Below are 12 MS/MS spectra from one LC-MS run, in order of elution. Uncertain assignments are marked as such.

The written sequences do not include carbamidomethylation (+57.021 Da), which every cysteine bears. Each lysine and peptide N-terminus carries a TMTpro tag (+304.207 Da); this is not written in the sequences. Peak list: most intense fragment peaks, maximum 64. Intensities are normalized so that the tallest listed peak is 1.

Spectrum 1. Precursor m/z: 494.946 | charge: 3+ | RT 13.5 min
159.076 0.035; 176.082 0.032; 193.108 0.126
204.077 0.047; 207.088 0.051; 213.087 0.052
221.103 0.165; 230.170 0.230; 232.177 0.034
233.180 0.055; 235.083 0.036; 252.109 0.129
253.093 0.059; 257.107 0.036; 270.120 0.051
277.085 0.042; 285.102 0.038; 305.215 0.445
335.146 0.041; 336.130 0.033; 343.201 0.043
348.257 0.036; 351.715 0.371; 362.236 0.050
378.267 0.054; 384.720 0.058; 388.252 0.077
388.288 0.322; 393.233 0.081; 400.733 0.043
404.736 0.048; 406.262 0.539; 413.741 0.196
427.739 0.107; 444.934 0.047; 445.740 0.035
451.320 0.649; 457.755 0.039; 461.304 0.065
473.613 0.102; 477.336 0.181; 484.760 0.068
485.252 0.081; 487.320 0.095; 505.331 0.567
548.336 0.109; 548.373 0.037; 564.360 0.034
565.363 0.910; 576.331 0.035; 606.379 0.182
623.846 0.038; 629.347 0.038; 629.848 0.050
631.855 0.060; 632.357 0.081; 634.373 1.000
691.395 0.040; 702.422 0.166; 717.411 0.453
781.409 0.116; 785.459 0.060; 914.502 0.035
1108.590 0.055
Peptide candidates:
#1 TVEM[+15.9949]HNK	near certain
Theoretical neutral mass: 1481.8157 Da
Intensity explained: 69%
Ion assignments: 252.11 int HN, 257.11 int M[+15.9949]H-CO, 277.09 int EM[+15.9949], 285.10 int M[+15.9949]H, 305.22 tag ion, 343.20 y3-NH3++, 351.72 y3++, 378.27 a1, 406.26 b1, 451.32 y1, 473.61 p-CH4SO+++, 477.34 a2, 487.32 b2-H2O, 505.33 b2, 548.34 y2-NH3, 565.36 y2, 606.38 a3, 634.37 b3, 702.42 y3, 717.41 b4-CH4SO, 781.41 b4, 785.46 y4-CH4SO, 914.50 y5-CH4SO

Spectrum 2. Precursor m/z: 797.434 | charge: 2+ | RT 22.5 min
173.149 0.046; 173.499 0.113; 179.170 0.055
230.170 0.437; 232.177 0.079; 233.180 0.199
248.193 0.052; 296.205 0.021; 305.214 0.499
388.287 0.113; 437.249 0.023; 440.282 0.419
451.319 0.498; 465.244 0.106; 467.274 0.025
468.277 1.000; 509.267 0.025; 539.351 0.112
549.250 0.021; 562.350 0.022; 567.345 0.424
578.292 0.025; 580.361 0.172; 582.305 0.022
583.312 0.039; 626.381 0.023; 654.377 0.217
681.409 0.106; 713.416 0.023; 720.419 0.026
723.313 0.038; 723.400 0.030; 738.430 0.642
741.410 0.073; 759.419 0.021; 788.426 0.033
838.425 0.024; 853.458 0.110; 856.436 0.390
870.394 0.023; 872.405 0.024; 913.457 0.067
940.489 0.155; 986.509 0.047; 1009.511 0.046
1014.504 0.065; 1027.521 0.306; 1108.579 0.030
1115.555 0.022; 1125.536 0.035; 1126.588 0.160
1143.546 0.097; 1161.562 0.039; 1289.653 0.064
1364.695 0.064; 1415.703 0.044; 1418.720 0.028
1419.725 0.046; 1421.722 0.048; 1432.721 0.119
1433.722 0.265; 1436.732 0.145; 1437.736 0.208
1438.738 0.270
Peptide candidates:
#1 YVSSDGTEK	near certain
Theoretical neutral mass: 1592.8543 Da
Intensity explained: 67%
Ion assignments: 305.21 tag ion, 440.28 a1, 451.32 y1, 468.28 b1, 539.35 a2, 562.35 y2-H2O, 567.35 b2, 580.36 y2, 626.38 a3, 654.38 b3, 681.41 y3, 713.42 a4, 720.42 y4-H2O, 723.40 b4-H2O, 738.43 y4, 741.41 b4, 788.43 p-H2O++, 838.43 b5-H2O, 853.46 y5, 856.44 b5, 913.46 b6, 940.49 y6, 986.51 a7, 1009.51 y7-H2O, 1014.50 b7, 1027.52 y7, 1108.58 y8-H2O, 1115.56 a8, 1125.54 b8-H2O, 1126.59 y8, 1143.55 b8

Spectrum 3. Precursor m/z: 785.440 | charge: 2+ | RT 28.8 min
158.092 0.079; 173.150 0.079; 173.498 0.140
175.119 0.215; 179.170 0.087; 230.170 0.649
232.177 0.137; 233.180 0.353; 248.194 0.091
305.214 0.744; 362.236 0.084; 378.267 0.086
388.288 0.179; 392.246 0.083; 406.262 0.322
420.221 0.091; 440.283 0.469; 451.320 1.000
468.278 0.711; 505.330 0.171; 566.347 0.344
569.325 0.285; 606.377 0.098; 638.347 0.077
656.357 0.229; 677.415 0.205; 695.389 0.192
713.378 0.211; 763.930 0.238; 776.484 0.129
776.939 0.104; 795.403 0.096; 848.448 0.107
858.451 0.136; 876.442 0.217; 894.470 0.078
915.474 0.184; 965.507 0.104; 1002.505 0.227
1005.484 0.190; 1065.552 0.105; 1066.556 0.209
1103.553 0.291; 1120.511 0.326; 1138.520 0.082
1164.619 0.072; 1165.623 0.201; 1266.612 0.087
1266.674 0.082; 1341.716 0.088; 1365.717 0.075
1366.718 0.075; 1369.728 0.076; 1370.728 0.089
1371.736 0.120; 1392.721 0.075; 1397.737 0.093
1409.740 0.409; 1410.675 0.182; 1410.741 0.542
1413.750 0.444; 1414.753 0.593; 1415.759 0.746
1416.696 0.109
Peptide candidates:
#1 TVTAVTTTATSGR	very likely
Theoretical neutral mass: 1568.8694 Da
Intensity explained: 18%
Ion assignments: 158.09 y1-NH3, 175.12 y1, 305.21 tag ion, 378.27 a1, 406.26 b1, 420.22 y4, 505.33 b2, 606.38 b3, 677.42 b4, 776.48 b5, 876.44 y9-NH3, 1065.55 y11, 1164.62 y12

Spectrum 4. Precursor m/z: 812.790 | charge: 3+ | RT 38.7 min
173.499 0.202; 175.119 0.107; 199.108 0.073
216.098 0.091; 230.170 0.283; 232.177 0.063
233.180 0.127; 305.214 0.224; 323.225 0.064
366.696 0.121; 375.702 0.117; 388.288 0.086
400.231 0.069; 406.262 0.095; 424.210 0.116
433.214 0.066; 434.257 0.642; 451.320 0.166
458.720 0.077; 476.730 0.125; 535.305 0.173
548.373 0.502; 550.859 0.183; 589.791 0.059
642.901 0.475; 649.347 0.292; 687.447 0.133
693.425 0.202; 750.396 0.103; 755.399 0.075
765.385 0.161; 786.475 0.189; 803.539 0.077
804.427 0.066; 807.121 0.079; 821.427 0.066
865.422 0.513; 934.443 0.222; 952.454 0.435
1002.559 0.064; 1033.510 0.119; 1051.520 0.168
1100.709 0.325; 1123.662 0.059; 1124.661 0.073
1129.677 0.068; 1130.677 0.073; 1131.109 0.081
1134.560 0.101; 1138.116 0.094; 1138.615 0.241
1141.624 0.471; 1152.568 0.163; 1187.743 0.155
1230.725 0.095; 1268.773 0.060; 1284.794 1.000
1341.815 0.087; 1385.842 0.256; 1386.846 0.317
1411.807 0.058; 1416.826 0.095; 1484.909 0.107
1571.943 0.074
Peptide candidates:
#1 ETNTDSVTPSPTVVRPK	near certain
Theoretical neutral mass: 2435.3517 Da
Intensity explained: 68%
Ion assignments: 199.11 int TP, 216.10 int TN, 305.21 tag ion, 406.26 a1, 434.26 b1, 451.32 y1, 535.31 b2, 548.37 y2, 550.86 y7++, 642.90 y9++, 649.35 b3, 687.45 y3-NH3, 693.43 y10++, 750.40 b4, 786.48 y12++, 803.54 y4, 807.12 p-NH3+++, 865.42 b5, 934.44 b6-H2O, 952.45 b6, 1033.51 b7-H2O, 1051.52 b7, 1100.71 y7, 1134.56 b8-H2O, 1152.57 b8, 1187.74 y8, 1284.79 y9, 1385.84 y10, 1386.85 y10 isotope, 1484.91 y11, 1571.94 y12

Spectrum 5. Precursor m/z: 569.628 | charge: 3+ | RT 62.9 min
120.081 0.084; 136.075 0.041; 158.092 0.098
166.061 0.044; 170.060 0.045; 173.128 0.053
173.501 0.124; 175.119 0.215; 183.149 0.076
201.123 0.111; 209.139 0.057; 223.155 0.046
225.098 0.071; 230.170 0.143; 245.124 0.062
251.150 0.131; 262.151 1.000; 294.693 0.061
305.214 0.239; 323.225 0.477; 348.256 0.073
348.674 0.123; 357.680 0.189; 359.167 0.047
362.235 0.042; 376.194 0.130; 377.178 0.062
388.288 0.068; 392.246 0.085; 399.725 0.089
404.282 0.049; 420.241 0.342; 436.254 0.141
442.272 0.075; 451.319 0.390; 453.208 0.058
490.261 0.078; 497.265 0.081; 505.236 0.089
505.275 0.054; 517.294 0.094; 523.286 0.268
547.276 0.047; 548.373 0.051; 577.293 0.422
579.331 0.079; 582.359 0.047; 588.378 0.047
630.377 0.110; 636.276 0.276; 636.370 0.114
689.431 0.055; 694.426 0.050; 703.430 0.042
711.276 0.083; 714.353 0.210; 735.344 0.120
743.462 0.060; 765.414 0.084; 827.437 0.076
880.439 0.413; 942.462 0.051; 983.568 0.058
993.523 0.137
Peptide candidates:
#1 MSLEDLHSLDSR	near certain
Theoretical neutral mass: 1705.8630 Da
Intensity explained: 54%
Ion assignments: 158.09 y1-NH3, 173.13 int SL-CO, 175.12 y1, 201.12 int SL, 223.16 int LH-CO, 225.10 int HS, 245.12 y2-NH3, 251.15 int LH, 262.15 y2, 305.21 tag ion, 348.67 y6-H2O++, 357.68 y6++, 359.17 y3-H2O, 377.18 y3, 436.25 b1, 453.21 int DLHS, 490.26 y4, 505.28 b2-H2O, 523.29 b2, 577.29 y5, 636.37 b3, 714.35 y6, 765.41 b4, 827.44 y7, 880.44 b5, 942.46 y8, 993.52 b6

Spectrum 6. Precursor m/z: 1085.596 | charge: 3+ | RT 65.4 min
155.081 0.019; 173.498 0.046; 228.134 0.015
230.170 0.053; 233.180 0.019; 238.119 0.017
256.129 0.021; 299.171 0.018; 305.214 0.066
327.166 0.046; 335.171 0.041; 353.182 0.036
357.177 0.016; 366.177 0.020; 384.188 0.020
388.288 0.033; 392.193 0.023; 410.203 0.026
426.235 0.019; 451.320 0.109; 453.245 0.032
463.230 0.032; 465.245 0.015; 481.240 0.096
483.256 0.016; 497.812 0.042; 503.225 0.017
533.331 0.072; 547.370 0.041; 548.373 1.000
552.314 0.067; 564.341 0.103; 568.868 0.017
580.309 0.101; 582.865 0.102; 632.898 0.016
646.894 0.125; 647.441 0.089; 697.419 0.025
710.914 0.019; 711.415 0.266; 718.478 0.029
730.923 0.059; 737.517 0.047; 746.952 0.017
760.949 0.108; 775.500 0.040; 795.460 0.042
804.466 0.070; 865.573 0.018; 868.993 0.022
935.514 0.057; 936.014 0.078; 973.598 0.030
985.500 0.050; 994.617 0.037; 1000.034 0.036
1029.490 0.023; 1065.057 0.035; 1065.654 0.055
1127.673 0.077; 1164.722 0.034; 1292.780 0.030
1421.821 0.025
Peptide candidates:
#1 KQEAVQEVSFDEEPGPTGAVPK	near certain
Theoretical neutral mass: 3253.7652 Da
Intensity explained: 79%
Ion assignments: 155.08 int PG, 228.13 int VQ, 238.12 int GPT-H2O, 256.13 int GPT, 299.17 int AVQ, 305.21 tag ion, 327.17 int PTGA, 353.18 int PGPT, 357.18 int VQE, 410.20 int PGPTG, 426.24 int PTGAV, 451.32 y1, 481.24 int PGPTGA, 497.81 b3++, 533.33 b4++, 548.37 y2, 564.34 y9++, 582.87 b5++, 646.89 b6++, 647.44 y3, 711.42 b7++, 718.48 y4, 737.52 b1, 760.95 b8++, 775.50 y5, 795.46 b9-H2O++, 804.47 b9++, 865.57 b2, 868.99 b10-H2O++, 935.51 b11++, 936.01 b11++ isotope, 973.60 y7, 994.62 b3, 1000.03 b12++, 1065.65 b4, 1127.67 y9, 1164.72 b5, 1292.78 b6, 1421.82 b7

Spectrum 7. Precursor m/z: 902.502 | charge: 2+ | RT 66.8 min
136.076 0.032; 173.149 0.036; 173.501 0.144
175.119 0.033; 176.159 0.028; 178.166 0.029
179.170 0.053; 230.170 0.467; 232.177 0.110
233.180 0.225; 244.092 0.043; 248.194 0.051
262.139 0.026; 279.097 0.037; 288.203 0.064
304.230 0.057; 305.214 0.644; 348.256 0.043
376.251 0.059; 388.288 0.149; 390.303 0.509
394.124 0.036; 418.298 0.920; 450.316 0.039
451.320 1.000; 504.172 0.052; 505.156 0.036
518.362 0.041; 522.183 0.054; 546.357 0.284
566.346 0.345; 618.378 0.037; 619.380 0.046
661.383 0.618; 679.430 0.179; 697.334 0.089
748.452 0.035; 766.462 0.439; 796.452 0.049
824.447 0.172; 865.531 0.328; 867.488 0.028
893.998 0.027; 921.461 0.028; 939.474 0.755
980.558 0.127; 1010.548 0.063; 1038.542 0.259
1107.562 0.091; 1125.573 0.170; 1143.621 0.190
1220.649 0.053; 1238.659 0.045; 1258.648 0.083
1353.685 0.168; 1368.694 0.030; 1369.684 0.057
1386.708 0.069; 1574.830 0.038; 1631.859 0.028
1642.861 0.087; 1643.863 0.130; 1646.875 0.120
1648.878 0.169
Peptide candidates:
#1 IQDYDVSLDK	near certain
Theoretical neutral mass: 1802.9911 Da
Intensity explained: 76%
Ion assignments: 136.08 imm Y, 244.09 int QD, 279.10 int DY, 305.21 tag ion, 390.30 a1, 394.12 int DYD, 418.30 b1, 451.32 y1, 518.36 a2, 522.18 int QDYD, 546.36 b2, 566.35 y2, 661.38 b3, 679.43 y3, 748.45 y4-H2O, 766.46 y4, 796.45 a4, 824.45 b4, 865.53 y5, 921.46 b5-H2O, 939.47 b5, 980.56 y6, 1010.55 a6, 1038.54 b6, 1107.56 b7-H2O, 1125.57 b7, 1143.62 y7, 1220.65 b8-H2O, 1238.66 b8, 1258.65 y8, 1353.69 b9, 1368.69 y9-H2O, 1369.68 y9-NH3, 1386.71 y9

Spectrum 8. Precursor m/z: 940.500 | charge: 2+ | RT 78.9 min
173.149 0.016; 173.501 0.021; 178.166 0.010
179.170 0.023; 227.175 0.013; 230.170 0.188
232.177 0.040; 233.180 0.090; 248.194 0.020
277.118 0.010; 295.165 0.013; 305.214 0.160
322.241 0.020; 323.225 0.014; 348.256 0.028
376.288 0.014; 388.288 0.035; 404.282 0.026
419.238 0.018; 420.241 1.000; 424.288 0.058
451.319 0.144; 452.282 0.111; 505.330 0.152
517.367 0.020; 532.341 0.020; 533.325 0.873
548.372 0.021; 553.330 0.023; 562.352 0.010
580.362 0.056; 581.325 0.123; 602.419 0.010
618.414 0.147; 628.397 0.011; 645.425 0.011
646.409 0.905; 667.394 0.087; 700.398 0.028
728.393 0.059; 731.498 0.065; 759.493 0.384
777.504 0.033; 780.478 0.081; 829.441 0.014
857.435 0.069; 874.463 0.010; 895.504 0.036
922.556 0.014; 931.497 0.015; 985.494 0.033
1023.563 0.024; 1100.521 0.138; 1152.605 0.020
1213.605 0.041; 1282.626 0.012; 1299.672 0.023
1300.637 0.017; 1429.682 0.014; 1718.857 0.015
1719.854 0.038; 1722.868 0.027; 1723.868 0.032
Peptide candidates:
#1 FEFEQDLSEK	near certain
Theoretical neutral mass: 1878.9860 Da
Intensity explained: 24%
Ion assignments: 305.21 tag ion, 424.29 a1, 451.32 y1, 452.28 b1, 553.33 a2, 562.35 y2-H2O, 580.36 y2, 581.33 b2, 667.39 y3, 700.40 a3, 728.39 b3, 780.48 y4, 829.44 a4, 857.44 b4, 895.50 y5, 931.50 p-H2O++, 985.49 b5, 1023.56 y6, 1100.52 b6, 1152.61 y7, 1213.61 b7, 1282.63 b8-H2O, 1299.67 y8, 1300.64 b8, 1429.68 b9

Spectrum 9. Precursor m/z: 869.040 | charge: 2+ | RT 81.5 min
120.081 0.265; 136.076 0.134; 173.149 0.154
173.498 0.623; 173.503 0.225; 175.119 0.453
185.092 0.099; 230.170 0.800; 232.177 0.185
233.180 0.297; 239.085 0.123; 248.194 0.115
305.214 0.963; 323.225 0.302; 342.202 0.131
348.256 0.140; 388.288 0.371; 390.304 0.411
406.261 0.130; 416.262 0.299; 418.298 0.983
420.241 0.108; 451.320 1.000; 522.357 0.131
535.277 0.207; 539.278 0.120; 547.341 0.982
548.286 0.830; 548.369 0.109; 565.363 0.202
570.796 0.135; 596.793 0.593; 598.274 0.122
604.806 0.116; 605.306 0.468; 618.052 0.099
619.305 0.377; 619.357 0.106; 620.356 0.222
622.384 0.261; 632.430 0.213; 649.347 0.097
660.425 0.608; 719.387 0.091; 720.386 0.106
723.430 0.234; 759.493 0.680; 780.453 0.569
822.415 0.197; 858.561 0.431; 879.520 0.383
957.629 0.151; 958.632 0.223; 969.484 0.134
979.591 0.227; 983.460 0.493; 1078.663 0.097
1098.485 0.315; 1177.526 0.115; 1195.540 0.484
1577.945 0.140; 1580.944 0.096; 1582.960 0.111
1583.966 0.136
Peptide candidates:
#1 IEIVVVGTGNK	near certain
Theoretical neutral mass: 1736.0693 Da
Intensity explained: 42%
Ion assignments: 305.21 tag ion, 342.20 int EIV, 390.30 a1, 418.30 b1, 451.32 y1, 547.34 b2, 565.36 y2, 622.38 y3, 632.43 a3, 660.43 b3, 723.43 y4, 759.49 b4, 780.45 y5, 858.56 b5, 879.52 y6, 957.63 b6

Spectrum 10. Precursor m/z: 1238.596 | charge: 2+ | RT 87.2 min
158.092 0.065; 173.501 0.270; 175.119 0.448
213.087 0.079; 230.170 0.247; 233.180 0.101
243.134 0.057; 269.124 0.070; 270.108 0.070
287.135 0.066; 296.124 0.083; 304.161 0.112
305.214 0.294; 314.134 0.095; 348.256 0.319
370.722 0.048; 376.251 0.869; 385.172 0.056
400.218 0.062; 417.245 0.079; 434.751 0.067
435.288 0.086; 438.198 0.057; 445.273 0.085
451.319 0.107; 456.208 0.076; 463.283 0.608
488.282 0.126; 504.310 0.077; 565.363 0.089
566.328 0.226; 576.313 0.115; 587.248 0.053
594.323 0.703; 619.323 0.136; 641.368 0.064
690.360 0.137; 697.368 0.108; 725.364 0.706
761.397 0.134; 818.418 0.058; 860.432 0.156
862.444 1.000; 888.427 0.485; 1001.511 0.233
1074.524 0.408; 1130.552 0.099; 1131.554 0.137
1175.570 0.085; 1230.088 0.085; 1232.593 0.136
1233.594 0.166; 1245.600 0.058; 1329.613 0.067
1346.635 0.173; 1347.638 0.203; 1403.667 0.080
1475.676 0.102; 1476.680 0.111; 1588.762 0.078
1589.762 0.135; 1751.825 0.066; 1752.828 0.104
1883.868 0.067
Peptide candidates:
#1 ASMMYLENGTPDTAAMALER	near certain
Theoretical neutral mass: 2475.1769 Da
Intensity explained: 87%
Ion assignments: 158.09 y1-NH3, 175.12 y1, 213.09 int PD, 243.13 int LE, 287.14 y2-NH3, 296.12 int TPD-H2O, 304.16 y2, 305.21 tag ion, 314.13 int TPD, 348.26 a1, 376.25 b1, 385.17 int PDTA, 400.22 y3-NH3, 417.25 y3, 435.29 a2, 445.27 b2-H2O, 456.21 int PDTAA, 463.28 b2, 488.28 y4, 566.33 a3, 576.31 b3-H2O, 587.25 int PDTAAM, 594.32 b3, 619.32 y5, 690.36 y6, 697.37 a4, 725.36 b4, 761.40 y7, 860.43 a5, 862.44 y8, 888.43 b5, 1001.51 b6, 1074.52 y10, 1130.55 b7, 1131.55 b7 isotope, 1175.57 y11, 1230.09 p-NH3++, 1232.59 y12, 1233.59 y12 isotope, 1329.61 y13-NH3, 1346.64 y13, 1347.64 y13 isotope, 1475.68 y14, 1476.68 y14 isotope, 1588.76 y15, 1589.76 y15 isotope, 1751.83 y16, 1752.83 y16 isotope

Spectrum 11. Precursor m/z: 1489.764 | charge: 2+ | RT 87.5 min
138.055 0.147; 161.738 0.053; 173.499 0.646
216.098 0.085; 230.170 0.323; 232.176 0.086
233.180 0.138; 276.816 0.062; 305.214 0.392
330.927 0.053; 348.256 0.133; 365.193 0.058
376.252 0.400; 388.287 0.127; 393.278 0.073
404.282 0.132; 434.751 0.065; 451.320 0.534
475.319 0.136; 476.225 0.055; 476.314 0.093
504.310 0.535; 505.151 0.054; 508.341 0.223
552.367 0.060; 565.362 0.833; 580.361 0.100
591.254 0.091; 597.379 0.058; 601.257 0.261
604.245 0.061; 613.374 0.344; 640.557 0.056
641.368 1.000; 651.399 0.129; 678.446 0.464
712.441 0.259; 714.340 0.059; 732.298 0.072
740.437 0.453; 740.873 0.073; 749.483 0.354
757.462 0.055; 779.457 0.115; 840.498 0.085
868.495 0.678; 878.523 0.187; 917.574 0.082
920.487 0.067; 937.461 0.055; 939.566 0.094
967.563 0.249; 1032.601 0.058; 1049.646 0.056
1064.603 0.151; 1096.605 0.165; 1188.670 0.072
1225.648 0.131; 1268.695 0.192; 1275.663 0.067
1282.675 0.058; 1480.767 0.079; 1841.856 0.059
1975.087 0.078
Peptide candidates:
#1 AQHVQVEEGSEPDGFWEALGGK	near certain
Theoretical neutral mass: 2977.5067 Da
Intensity explained: 68%
Ion assignments: 305.21 tag ion, 348.26 a1, 365.19 int QHV, 376.25 b1, 451.32 y1, 476.31 a2, 504.31 b2, 508.34 y2, 565.36 y3, 613.37 a3, 641.37 b3, 678.45 y4, 712.44 a4, 732.30 int PDGFWE, 740.44 b4, 740.87 b11-H2O++, 749.48 y5, 840.50 a5, 868.50 b5, 878.52 y6, 939.57 a6, 967.56 b6, 1064.60 y7, 1096.61 b7, 1225.65 b8, 1268.70 y9, 1282.68 b9, 1480.77 y11

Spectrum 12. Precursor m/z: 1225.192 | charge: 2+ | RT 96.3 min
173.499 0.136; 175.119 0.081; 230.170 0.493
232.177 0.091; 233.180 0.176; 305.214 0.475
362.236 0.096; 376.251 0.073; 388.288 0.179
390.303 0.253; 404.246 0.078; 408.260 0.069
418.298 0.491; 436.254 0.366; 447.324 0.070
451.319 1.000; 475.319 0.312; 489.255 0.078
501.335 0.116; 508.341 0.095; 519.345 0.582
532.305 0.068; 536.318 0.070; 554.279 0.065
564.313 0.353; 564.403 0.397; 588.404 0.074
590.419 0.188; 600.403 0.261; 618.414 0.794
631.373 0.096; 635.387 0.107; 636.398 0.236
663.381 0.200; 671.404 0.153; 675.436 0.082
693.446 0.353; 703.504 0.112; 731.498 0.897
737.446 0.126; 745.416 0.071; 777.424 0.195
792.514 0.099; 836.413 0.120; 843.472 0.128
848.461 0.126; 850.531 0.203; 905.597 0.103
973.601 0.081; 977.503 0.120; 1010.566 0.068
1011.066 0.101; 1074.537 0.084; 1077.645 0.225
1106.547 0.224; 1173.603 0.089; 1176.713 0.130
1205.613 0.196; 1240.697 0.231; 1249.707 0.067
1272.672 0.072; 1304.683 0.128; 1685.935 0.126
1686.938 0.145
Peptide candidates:
#1 GILTNGLVSVYELDYGK	likely
Ion assignments: 305.21 tag ion, 362.24 b1, 447.32 a2, 451.32 y1, 475.32 b2, 508.34 y2, 588.40 b3, 671.40 y3, 973.60 b7, 1173.60 y7-H2O, 1272.67 y8-H2O

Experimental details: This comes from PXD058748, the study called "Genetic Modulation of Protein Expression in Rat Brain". Source species: Rattus norvegicus. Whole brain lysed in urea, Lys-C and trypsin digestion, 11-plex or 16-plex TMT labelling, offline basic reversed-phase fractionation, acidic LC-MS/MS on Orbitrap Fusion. The sample: material: whole brain. The digestion used trypsin. Note that the data were acquired on Orbitrap Fusion with HCD fragmentation.